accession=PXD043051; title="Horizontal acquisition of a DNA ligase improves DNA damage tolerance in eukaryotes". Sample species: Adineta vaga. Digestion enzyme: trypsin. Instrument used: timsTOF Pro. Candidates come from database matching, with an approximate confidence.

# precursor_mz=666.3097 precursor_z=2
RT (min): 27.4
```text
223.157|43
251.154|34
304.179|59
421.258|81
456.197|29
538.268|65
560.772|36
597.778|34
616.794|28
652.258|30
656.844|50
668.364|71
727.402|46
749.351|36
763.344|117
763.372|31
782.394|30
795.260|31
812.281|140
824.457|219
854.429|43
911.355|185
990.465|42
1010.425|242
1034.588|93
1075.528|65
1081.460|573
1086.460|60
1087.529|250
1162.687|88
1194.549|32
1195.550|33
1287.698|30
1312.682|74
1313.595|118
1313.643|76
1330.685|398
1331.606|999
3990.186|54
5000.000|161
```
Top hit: HLAVVC(cam)C(cam)MDAR
Assignment confidence: very strong, 99%
Lower-ranked matches: none close
Modifications: carbamidomethylation on C6 and carbamidomethylation on C7; Molecular formula: C53H90N18O16S3; Theoretical neutral mass: 1330.5944 Da; Mass error: +7.8 ppm; Backbone bonds with an ion: 6 of 10; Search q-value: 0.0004; Precursor neutral mass: 1330.605 Da; Stretches of unproven order: V5-C6, C7-D9, A10-R11
Matched peaks: 223.157 is a2; 251.154 is b2; 304.179 is b3-H2O; 421.258 is b4; 597.778 is y10²⁺; 652.258 is y5; 795.260 is y6-NH3; 911.355 is y7; 1010.425 is y8; 1081.460 is y9; 1086.460 is b9; 1194.549 is y10; 1195.550 is y10 isotope; 1331.606 is precursor